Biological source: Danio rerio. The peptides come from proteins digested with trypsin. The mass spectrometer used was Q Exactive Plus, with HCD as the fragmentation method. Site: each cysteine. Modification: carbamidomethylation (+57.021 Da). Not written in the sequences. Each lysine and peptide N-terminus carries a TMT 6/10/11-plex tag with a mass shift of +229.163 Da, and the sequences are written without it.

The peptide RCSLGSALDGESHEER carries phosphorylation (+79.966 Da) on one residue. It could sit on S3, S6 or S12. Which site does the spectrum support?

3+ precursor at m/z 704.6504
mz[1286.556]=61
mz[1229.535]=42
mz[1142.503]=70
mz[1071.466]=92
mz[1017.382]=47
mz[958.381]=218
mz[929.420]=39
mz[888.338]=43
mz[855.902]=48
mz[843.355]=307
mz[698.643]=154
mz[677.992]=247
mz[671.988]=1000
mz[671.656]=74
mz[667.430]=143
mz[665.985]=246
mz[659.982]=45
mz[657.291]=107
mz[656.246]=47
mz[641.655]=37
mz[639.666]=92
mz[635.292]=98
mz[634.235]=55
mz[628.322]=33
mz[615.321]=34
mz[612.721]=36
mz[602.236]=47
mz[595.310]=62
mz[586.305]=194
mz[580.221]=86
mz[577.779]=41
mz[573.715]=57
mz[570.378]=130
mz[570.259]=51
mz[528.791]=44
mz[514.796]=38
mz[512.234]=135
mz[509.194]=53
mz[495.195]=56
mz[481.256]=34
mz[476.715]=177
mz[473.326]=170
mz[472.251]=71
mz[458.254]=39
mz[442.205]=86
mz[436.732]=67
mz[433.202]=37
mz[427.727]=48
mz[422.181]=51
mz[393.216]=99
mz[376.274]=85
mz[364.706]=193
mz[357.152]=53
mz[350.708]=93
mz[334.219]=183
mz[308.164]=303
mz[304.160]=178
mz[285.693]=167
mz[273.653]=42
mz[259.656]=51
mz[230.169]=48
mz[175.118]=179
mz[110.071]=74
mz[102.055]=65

The modification sits at S3, so the peptide is RCS(ph)LGSALDGESHEER. The evidence from b3^2 at 357.152, b5^2 at 442.205 and y12 at 1286.556 fits S3 and not S6. S3, not S12, is consistent with y5 at 657.291, y7 at 843.355 and y8 at 958.381.

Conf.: 99%
Assigned peaks: precursor-H3PO4^3 at 671.988, y7 at 843.355, b3-H3PO4^2 at 308.164, y8 at 958.381, b9-H3PO4^2 at 586.305, b4-H3PO4^2 at 364.706, y1 at 175.118, y2 at 304.160, b6-H2O^2 at 476.715, precursor-H2O^3 at 698.643, b7-H2O^2 at 512.234, y5 at 657.291, b5-H3PO4^2 at 393.216, b9^2 at 635.292, y9 at 1071.466, b5^2 at 442.205, immonium H at 110.071, b7-H3PO4^2 at 472.251, y10 at 1142.503, b6-H3PO4^2 at 436.732, immonium E at 102.055, y12 at 1286.556, b3^2 at 357.152, y7^2 at 422.181, y4 at 570.259, b14-H3PO4^2 at 855.902, cleaved tag at 230.169, b8-H3PO4^2 at 528.791, b2^2 at 273.653, y11 at 1229.535, b8^2 at 577.779, y3 at 433.202, b3-H3PO4 at 615.321